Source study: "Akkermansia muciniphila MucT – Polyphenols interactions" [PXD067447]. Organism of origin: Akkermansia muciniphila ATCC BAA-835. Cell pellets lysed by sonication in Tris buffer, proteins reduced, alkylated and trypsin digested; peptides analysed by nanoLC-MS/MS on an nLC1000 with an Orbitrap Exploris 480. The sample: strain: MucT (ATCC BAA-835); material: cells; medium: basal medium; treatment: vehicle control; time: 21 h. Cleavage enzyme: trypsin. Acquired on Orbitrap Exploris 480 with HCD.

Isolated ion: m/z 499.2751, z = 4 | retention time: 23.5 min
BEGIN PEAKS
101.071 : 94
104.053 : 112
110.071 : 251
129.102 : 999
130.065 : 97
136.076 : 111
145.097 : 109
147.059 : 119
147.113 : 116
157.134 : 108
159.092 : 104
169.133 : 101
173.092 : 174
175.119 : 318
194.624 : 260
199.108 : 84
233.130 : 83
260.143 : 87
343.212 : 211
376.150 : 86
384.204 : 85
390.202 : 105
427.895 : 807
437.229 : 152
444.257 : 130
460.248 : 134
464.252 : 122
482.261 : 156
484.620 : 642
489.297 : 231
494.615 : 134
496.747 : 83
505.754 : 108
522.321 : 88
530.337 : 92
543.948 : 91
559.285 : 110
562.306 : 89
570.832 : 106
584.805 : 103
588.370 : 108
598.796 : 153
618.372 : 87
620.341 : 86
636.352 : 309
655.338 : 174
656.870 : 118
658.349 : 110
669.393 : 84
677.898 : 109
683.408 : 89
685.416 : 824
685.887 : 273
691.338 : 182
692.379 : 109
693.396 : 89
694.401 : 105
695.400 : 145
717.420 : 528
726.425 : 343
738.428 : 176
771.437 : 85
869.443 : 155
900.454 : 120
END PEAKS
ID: HGSRSEVKEWLPVWKR (prob. 90%)
Mods: none; Chemical formula: C91H140N28O23; Mass error: +3.3 ppm; Share of listed intensity explained: 23%; Cleavages seen: 6 of 15; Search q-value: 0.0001; Protein: Glycosyl hydrolase family 98 putative carbohydrate binding module (Amuc_1438, B2UKY7); Location: 465-480; Measured neutral mass: 1993.071 Da; Order not fixed by the main ion series: H1-E9, W14-K15
Interpreted peaks:
BEGIN PEAKS
101.071 : 94 ?
104.053 : 112 ?
110.071 : 251 immonium H
129.102 : 999 ?
130.065 : 97 ?
136.076 : 111 ?
145.097 : 109 ?
147.059 : 119 ?
147.113 : 116 ?
157.134 : 108 ?
159.092 : 104 immonium W
169.133 : 101 ?
173.092 : 174 ?
175.119 : 318 y1
194.624 : 260 ?
199.108 : 84 ?
233.130 : 83 ?
260.143 : 87 ?
343.212 : 211 y5(2+)
376.150 : 86 ?
384.204 : 85 ?
390.202 : 105 ?
427.895 : 807 ?
437.229 : 152 b11(3+)
444.257 : 130 ?
460.248 : 134 ?
464.252 : 122 ?
482.261 : 156 ?
484.620 : 642 ?
489.297 : 231 y3
494.615 : 134 ?
496.747 : 83 b9-18(2+)
505.754 : 108 b9(2+)
522.321 : 88 ?
530.337 : 92 ?
543.948 : 91 ?
559.285 : 110 ?
562.306 : 89 ?
570.832 : 106 ?
584.805 : 103 ?
588.370 : 108 y4
598.796 : 153 b10(2+)
618.372 : 87 ?
620.341 : 86 ?
636.352 : 309 ?
655.338 : 174 b11(2+)
656.870 : 118 ?
658.349 : 110 ?
669.393 : 84 ?
677.898 : 109 ?
683.408 : 89 ?
685.416 : 824 y5
685.887 : 273 ?
691.338 : 182 ?
692.379 : 109 ?
693.396 : 89 ?
694.401 : 105 ?
695.400 : 145 ?
717.420 : 528 ?
726.425 : 343 ?
738.428 : 176 ?
771.437 : 85 ?
869.443 : 155 ?
900.454 : 120 ?
END PEAKS